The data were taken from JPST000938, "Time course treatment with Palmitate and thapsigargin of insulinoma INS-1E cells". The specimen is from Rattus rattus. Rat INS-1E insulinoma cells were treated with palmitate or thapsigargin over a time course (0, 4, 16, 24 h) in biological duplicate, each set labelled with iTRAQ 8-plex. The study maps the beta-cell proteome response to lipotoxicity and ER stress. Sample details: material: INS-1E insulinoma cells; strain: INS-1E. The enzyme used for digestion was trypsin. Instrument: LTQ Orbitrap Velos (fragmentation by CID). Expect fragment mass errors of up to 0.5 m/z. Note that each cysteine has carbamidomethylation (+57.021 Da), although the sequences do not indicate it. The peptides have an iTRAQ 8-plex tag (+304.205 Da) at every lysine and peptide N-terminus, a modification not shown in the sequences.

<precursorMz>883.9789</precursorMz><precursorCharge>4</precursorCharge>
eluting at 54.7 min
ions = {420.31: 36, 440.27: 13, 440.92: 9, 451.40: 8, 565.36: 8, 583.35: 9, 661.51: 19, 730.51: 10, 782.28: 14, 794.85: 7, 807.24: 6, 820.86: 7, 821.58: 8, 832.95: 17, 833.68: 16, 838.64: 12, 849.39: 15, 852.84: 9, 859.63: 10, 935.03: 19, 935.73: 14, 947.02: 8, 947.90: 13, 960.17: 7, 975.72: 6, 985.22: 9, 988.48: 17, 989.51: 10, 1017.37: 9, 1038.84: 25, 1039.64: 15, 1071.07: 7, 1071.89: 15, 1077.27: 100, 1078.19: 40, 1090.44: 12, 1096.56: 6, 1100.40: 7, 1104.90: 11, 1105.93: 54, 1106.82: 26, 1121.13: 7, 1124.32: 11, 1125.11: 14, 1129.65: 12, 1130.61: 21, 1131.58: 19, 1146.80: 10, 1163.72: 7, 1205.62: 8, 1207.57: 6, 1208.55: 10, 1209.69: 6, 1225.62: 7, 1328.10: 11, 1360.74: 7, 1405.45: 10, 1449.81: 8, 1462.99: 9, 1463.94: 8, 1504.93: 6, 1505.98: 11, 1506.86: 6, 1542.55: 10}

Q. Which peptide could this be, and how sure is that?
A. DYFEEYGKIDTIEIITDRQSGK
Conf.: 99%
Could also be: none

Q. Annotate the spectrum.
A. b1 at 420.31, y21(3+) at 1038.84, y9(2+) at 661.51, b10(2+) at 935.03, y12(2+) at 832.95, b5 at 988.48, y17(3+) at 849.39, y11(2+) at 782.28, y5(2+) at 440.27, b17(2+) at 1328.10, b5 M+1 at 989.51, b7 or y8 at 1208.55, b3 at 730.51, b2 at 583.35, y14(2+) at 947.02, b2-18 at 565.36, y1 at 451.40, b8(2+) at 820.86, y16(3+) at 794.85

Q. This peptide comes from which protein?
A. Heterogeneous nuclear ribonucleoproteins A2/B1 (Hnrnpa2b1, A7VJC2, Rattus norvegicus), residues 130 to 151.

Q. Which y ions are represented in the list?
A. y1, y5, y9, y11, y12, y14, y16, y17 and y21.

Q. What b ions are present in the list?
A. b1, b2, b3, b5, b8, b10 and b17.

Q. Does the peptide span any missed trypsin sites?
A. Yes; the enzyme missed 2, after K8 and R18.